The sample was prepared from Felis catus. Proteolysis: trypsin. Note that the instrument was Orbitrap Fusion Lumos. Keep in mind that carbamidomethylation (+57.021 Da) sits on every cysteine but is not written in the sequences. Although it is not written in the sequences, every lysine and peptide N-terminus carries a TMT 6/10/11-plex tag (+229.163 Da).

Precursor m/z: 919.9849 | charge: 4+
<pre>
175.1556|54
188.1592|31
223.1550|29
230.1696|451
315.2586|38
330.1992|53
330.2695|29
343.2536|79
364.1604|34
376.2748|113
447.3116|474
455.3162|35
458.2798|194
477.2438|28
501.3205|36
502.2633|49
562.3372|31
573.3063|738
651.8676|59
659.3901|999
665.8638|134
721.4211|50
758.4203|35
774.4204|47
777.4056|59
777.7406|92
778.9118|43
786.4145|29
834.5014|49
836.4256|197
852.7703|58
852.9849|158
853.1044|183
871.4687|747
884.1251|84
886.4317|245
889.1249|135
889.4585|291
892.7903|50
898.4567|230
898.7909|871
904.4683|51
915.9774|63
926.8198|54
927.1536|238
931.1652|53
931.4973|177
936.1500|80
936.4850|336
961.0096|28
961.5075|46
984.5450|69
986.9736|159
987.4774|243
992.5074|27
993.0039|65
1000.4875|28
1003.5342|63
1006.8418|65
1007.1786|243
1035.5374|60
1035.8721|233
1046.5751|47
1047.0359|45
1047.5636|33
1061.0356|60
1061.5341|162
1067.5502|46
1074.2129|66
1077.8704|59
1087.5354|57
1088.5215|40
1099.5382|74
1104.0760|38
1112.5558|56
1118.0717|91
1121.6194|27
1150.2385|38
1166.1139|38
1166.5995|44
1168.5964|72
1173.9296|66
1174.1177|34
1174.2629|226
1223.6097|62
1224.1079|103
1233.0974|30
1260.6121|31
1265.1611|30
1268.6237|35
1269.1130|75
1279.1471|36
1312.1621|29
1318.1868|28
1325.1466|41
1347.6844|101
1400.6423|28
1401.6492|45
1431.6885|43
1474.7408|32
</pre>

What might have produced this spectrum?
IDDPTDSKPEDWDKPEHIPDPDAK (firm, 99%)

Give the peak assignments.
230.17 [whole tag]; 315.26 [a1]; 330.20 [y4^2+]; 343.25 [b1]; 364.16 [int PEH]; 376.27 [y1]; 447.31 [y2]; 455.32 [int KP]; 458.28 [b2]; 477.24 [int PEHI]; 562.34 [y3]; 573.31 [b3]; 659.39 [y4]; 665.86 [b8^2+]; 721.42 [int KPEH]; 758.42 [int PTDSK]; 774.42 [y5]; 777.41 [b14^3+]; 777.74 [b14^3+ M+1]; 778.91 [b10^2+]; 836.43 [b11^2+]; 852.77 [b16^3+]; 852.98 [y11^2+]; 871.47 [y6]; 886.43 [b6]; 898.46 [b17^3+]; 931.17 [y18^3+]; 936.15 [b18^3+]; 984.55 [y7]; 986.97 [b13^2+]; 987.48 [b13^2+ M+1]; 1000.49 [int PEDWDK]; 1003.53 [y13^2+]; 1006.84 [b20^3+]; 1035.54 [y21^3+]; 1121.62 [y8]

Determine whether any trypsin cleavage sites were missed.
Missed sites: 0.

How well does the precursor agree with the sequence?
The m/z should be 919.9843 in theory, so the error is +0.7 ppm.

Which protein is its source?
Calreticulin (CALR, A0ABI8ARZ6), residues 225 to 248.

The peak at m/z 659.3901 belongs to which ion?
The ion y4 accounts for m/z 659.3901: the last 4 residues (PDAK), charge 1+.